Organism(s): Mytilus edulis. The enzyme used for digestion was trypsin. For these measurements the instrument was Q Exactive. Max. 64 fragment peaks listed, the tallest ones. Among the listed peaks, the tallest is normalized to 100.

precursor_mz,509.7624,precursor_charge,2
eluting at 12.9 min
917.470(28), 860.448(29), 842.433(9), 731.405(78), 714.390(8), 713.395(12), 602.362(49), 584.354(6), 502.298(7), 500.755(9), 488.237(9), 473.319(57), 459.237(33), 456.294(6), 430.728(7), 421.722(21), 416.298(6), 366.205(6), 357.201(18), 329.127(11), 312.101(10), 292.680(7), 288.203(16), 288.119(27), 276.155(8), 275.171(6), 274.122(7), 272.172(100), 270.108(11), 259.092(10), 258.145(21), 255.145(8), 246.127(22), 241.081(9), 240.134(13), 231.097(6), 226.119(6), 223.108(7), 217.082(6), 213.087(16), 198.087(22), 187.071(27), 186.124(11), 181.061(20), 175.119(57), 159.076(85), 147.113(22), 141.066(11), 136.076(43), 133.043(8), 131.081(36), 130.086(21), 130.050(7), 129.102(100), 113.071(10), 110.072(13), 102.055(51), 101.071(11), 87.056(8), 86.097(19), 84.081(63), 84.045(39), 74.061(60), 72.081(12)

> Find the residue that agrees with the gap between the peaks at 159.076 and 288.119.
Taking the difference yields 129.043, in agreement with glutamate (E), residue mass 129.043.

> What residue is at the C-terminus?
Residue: lysine (K).

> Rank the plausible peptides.
TGETQNLQK
Estimated confidence: 0.99

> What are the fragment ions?
74.061: a1, 84.045: E-H2O immonium, 84.081: K-NH3 immonium, 86.097: L/I immonium, 87.056: N immonium, 101.071: Q immonium, 102.055: E immonium, 129.102: y1-H2O, 130.086: y1-NH3, 131.081: a2, 141.066: b2-H2O, 147.113: y1, 159.076: b2, 258.145: y2-NH3, 270.108: b3-H2O, 275.171: y2, 288.119: b3, 357.201: y6-H2O++, 366.205: y6++, 421.722: y7-H2O++, 430.728: y7++, 459.237: y8++, 500.755: precursor-H2O++, 502.298: y4, 713.395: y6-H2O, 731.405: y6, 842.433: y7-H2O, 860.448: y7, 917.470: y8